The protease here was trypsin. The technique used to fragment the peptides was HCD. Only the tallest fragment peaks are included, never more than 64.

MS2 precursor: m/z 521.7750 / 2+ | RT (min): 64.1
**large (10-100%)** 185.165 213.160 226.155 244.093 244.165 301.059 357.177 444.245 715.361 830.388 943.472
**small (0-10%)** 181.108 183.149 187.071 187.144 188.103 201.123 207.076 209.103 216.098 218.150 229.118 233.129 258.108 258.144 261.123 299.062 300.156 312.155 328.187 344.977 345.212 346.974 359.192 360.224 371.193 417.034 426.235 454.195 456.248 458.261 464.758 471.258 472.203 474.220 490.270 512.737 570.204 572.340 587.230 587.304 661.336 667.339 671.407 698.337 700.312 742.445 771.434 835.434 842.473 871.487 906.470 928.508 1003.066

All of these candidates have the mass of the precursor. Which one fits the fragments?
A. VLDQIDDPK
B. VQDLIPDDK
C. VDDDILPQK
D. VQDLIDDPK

A
Matched b and y ions stand at 10 for A, 4 for B, 1 for C and 6 for D.

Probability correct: 99%
Annotated peaks: 244.165 (y2), 185.165 (a2), 830.388 (y7), 244.093 (int. DQ), 213.160 (b2), 943.472 (y8), 357.177 (int. LDQ), 226.155 (y2-H2O), 715.361 (y6), 587.304 (y5), 474.220 (y4), 359.192 (y3), 472.203 (int. DQID), 216.098 (int. DQ-CO), 456.248 (b4), 229.118 (int. LD), 201.123 (int. LD-CO), 328.187 (b3), 698.337 (y6-NH3)